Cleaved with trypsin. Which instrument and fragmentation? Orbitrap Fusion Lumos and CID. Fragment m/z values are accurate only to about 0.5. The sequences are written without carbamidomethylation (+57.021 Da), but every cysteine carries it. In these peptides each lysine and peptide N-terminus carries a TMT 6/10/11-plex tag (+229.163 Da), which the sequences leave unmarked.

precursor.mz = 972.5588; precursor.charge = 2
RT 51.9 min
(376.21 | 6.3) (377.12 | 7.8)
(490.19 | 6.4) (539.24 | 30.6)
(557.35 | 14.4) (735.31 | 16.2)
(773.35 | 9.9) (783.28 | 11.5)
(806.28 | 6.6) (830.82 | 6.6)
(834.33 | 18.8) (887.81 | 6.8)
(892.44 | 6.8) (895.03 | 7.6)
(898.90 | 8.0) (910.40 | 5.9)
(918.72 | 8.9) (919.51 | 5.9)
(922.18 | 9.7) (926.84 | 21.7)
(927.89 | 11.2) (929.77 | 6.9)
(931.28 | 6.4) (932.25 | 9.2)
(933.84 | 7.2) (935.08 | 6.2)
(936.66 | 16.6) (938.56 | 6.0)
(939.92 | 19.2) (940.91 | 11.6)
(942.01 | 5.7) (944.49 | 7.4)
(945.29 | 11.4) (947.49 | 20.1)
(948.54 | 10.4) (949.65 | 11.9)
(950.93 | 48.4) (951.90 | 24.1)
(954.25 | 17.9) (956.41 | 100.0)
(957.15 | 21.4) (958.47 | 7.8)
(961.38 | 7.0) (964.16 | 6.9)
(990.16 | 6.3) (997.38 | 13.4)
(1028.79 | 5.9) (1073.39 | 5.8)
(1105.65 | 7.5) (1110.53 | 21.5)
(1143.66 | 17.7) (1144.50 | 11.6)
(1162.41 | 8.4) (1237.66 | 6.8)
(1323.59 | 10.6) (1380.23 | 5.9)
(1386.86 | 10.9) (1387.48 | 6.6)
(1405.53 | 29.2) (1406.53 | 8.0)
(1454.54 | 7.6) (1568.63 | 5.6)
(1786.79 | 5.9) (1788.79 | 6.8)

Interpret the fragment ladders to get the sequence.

The precursor appears at m/z 972.5588 with charge 2+; its neutral mass is 1943.103 Da.

y ladder (C-terminus first), start = water + proton (19.018):
y1 376.21: +357.19 = K(+229.16)
y2 539.24: +163.03 = Y
y4 783.28: +244.04 = a gap that may be D + E, or F + P, or L/I + M, or M(+15.99) + P (this step gives no order)
y6 997.38: +214.10 = a gap that may be D + V, or L/I + T (this step gives no order)
y7 1110.53: +113.15 = L/I
y9 1323.59: +213.06 = a gap that may be G + R, or N + V (this step gives no order)
y10 1454.54: +130.95 = M
Interval from the last y ion to the full peptide (MH+): 489.57 = a gap that may be E + M, or F + L/I, or L/I + M(+15.99), or P + Y, after taking off the terminal +229.16 (this step gives no order)

b series | from N-terminus | start H+ (1.007):
b1 377.12: +376.11 = F with the terminal +229.16
b2 490.19: +113.07 = L/I
b4 735.31: +245.12 = a gap that may be M + N (this step gives no order)
b5 834.33: +99.02 = V
b6 947.49: +113.16 = L/I
b? 1405.53: +458.04 = a gap that may be K(+229.16) + T (this step gives no order)
b? 1568.63: +163.10 = Y
The gap from the last b ion to the whole peptide (MH+, less water) is 357.47, which corresponds to K(+229.16)

Given the precursor mass, the b ion at 735.31 and the y ion at 1323.59 break bonds that are 113.78 apart: N

Putting the steps together: FLMNVL<gap 214.10><gap 244.04>YK. This is not a full sequence. Mass does not tell L from I, so L stands for either.

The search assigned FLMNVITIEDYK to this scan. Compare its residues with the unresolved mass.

TI accounts for the 214.10 gap (calc. 214.132).
ED accounts for the 244.04 gap (calc. 244.070).
Whole peptide: calculated 1943.084 Da, measured 1943.103.

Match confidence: 90%
Explained peaks:
* 376.21 = y1
* 539.24 = y2
* 783.28 = y4
* 997.38 = y6
* 1110.53 = y7
* 1323.59 = y9
* 1454.54 = y10
* 377.12 = b1
* 490.19 = b2
* 735.31 = b4
* 834.33 = b5
* 947.49 = b6
* 1405.53 = b10
* 1568.63 = b11
* 1143.66 = b8-H2O
* 806.28 = a5
* 948.54 = b6 M+1
* 1406.53 = b10 M+1